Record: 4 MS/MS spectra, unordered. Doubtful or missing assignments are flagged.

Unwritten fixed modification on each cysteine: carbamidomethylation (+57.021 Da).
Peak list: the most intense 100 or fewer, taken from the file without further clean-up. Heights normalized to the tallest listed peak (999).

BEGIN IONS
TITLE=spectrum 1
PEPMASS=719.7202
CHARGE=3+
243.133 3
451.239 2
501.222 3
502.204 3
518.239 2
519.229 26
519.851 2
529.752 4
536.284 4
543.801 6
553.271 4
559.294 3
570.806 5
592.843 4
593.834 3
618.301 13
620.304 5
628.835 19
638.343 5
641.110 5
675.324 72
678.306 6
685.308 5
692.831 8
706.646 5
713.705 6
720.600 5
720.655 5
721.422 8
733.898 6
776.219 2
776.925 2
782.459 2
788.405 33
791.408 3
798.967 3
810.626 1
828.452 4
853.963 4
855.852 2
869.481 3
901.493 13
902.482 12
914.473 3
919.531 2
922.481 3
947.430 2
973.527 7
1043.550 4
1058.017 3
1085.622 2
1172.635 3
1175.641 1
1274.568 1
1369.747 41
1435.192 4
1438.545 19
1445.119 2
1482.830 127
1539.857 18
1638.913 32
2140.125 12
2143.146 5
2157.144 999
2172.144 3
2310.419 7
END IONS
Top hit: ANKHHFLHSLALLGVPSCR
Match probability: 90%
Elemental formula: C96H153N31O24S
Monoisotopic mass: 2156.1425 Da
Mass error: -1.7 ppm
Measured neutral mass: 2156.139 Da
Peak assignments: 519.229 -> y4+, 618.301 -> y5+ +V, 675.324 -> y6+ +G, 788.405 -> y7+ +L, 901.493 -> y8+ +L, 1085.622 -> y10+ +LA, 1172.635 -> y11+ +S, 853.963 -> y15++, 922.481 -> y16++ +H, 1043.550 -> y18++ +NK, 451.239 -> b4+, 628.835 -> b11++, 1369.747 -> b12+ +L, 1482.830 -> b13+ +L, 1539.857 -> b14+ +G, 1638.913 -> b15+ +V, 501.222 -> y4-H2O+, 502.204 -> y4-NH3+, 776.925 -> y14-NH3++, 2157.144 -> parent+

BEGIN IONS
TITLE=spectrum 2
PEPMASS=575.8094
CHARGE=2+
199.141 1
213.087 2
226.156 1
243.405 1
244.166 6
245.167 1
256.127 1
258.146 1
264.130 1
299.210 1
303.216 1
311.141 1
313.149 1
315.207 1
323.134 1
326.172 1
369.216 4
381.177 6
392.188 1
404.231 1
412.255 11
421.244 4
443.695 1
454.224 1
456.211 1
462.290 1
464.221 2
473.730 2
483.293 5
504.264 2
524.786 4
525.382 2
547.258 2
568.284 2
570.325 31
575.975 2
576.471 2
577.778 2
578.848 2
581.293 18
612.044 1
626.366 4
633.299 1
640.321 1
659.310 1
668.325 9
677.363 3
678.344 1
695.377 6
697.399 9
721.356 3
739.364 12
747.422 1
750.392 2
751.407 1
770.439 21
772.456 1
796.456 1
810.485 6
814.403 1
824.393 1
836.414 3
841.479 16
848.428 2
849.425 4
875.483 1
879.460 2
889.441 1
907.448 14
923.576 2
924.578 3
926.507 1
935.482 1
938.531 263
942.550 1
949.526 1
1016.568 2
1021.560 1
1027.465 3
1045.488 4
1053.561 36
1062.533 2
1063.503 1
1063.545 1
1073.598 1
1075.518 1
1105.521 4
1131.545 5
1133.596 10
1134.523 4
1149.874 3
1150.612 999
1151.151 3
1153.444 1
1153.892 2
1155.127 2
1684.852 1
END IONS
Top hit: [+42.0106]-PEPSKSAPAPK
Match probability: 70%
Could also be: PEPSK[+42.0106]SAPAPK (20%)
Measured neutral mass: 1149.604 Da
Peak assignments (best match): 244.166 -> y2+ +PK, 412.255 -> y4+ +PA, 483.293 -> y5+ +A, 570.325 -> y6+ +S, 581.293 -> b5+, 668.325 -> b6+ +S, 739.364 -> b7+ +A, 836.414 -> b8+ +P, 907.448 -> b9+ +A, 226.156 -> y2-H2O+, 721.356 -> b7-H2O+, 889.441 -> b9-H2O+, 879.460 -> a9+, 1150.612 -> parent+, 245.167 -> y2+ isotope

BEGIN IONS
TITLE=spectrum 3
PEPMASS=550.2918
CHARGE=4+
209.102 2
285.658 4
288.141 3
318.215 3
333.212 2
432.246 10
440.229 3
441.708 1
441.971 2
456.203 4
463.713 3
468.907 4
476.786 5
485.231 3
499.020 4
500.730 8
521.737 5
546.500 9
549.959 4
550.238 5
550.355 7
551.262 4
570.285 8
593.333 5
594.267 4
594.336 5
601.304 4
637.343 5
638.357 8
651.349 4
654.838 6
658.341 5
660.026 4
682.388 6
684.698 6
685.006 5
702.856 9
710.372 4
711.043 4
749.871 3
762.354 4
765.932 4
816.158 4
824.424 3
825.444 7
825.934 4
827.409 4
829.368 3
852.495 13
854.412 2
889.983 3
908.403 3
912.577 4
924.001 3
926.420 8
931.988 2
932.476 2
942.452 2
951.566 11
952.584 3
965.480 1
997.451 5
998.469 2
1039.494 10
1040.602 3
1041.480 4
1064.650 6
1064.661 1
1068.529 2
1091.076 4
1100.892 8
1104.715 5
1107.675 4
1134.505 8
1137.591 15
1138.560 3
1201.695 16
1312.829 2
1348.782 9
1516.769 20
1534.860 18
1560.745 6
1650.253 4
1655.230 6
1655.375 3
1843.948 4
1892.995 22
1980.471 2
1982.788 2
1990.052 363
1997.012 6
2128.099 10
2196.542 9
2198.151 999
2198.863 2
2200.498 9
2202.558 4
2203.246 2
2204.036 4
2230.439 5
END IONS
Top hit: AHPDKDWFHLVGLLHDLGK
Match probability: 90%
Elemental formula: C103H152N28O26
Monoisotopic mass: 2197.1433 Da
Mass error: -2.3 ppm
Measured neutral mass: 2197.138 Da
Peak assignments: 432.246 -> y4+, 682.388 -> y6+ +LH, 852.495 -> y8+ +GL, 951.566 -> y9+ +V, 1064.650 -> y10+ +L, 1201.695 -> y11+ +H, 1348.782 -> y12+ +F, 1534.860 -> y13+ +W, 825.444 -> y14++ +D, 593.333 -> y15+++ +K, 1892.995 -> y16+ +D, 1990.052 -> y17+ +P, 209.102 -> b2+ +AH, 997.451 -> b8+, 1134.505 -> b9+ +H, 1516.769 -> b13+, 684.698 -> b18+++, 288.141 -> b3-H2O+, 749.871 -> b13-H2O++, 932.476 -> b16-H2O++, 2198.151 -> parent+

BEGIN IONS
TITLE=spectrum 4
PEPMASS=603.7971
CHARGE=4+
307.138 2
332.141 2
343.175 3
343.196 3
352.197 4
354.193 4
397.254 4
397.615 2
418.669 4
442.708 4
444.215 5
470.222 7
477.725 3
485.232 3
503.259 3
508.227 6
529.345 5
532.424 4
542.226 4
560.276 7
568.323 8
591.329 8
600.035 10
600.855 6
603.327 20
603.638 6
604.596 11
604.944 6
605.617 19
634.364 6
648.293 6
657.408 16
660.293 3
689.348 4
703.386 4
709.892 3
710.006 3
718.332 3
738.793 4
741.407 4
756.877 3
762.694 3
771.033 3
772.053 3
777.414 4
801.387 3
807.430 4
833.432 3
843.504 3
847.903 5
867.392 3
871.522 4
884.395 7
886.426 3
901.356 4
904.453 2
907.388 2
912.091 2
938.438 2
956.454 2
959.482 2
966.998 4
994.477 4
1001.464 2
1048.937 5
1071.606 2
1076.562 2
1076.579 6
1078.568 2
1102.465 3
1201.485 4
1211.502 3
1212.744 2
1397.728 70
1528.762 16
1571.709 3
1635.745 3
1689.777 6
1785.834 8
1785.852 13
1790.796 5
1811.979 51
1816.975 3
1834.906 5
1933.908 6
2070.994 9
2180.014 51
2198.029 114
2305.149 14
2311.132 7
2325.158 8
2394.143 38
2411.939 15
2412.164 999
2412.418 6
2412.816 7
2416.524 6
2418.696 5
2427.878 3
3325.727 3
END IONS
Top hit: TLQHFPCMPSHWLWGHHLK
Match probability: 60%
Could also be: anything else (40%)
Measured neutral mass: 2411.159 Da
Peak assignments: 397.254 -> y3+ +HLK, 591.329 -> y5+ +GH, 777.414 -> y6+ +W, 1076.579 -> y8+ +WL, 1397.728 -> y11+ +PSH, 1528.762 -> y12+ +M, 1785.852 -> y14+ +PC, 2198.029 -> y17+ +QHF, 2311.132 -> y18+ +L, 771.033 -> y18+++, 343.196 -> b3+ +TLQ, 884.395 -> b7+, 442.708 -> b7++, 508.227 -> b8++ +M, 1635.745 -> b13+, 718.332 -> b17+++, 2180.014 -> y17-H2O+, 867.392 -> b7-NH3+, 660.293 -> b11-NH3++, 2412.164 -> parent+

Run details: Sample origin: Mus musculus. The protein sample was treated with trypsin for digestion. Mass spectrometer used: timsTOF Pro. Note that fragments of known charge are reported as if singly charged.